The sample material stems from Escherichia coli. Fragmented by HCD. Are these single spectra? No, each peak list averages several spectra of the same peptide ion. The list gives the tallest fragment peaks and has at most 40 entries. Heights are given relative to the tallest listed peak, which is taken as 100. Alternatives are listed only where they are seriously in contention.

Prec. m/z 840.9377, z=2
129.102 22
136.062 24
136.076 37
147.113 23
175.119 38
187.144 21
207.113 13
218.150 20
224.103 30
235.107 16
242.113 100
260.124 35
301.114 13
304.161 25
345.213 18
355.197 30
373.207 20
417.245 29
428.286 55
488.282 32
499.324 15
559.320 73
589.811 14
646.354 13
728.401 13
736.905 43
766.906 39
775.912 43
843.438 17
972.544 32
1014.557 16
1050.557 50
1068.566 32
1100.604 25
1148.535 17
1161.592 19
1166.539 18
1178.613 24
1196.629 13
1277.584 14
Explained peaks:
175.119,y1 +R
304.161,y2 +E
417.245,y3 +I
488.282,y4 +A
559.320,y5 +A
972.544,y9
1100.604,y10 +Q
301.114,int(QGD)
Putative peptide: KGTT(ph)LQGDLKAAIER, more likely than not, 65%; else KGT(ph)TLQGDLKAAIER, less likely, 35%
Same sequence; the site is what is uncertain.
Protein: Superoxide dismutase [Mn] (sodA, P00448)
Location: 91-105